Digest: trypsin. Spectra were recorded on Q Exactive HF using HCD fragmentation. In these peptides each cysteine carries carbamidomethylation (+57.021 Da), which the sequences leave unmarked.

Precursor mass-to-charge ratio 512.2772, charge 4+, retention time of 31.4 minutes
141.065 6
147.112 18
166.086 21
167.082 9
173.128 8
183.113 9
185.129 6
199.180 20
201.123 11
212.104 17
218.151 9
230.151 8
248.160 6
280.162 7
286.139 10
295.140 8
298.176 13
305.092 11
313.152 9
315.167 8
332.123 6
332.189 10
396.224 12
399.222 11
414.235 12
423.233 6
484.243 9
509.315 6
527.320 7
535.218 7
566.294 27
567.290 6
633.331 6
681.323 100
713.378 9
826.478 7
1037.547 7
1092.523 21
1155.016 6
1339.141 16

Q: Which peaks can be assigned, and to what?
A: y1 at 147.112; y2 at 218.151; y3 at 332.189; y5 at 566.294; y6 at 681.323; y10 at 1092.523; b2 at 230.151; b4 at 414.235; b5 at 527.320; b7 at 713.378; b8 at 826.478; y2-NH3 at 201.123; y3-NH3 at 315.167; b4-H2O at 396.224; b5-H2O at 509.315; internal-LA at 185.129; internal-PN at 212.104; internal-TPS at 286.139; internal-PNT-H2O at 295.140; internal-PSL at 298.176; internal-PNT at 313.152; internal-TPSL at 399.222; internal-PSLAD at 484.243

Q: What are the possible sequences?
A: KTPSLADIKPNTVDSFNAK
P(correct): 0.99

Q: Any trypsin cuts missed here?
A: n = 1; after K1.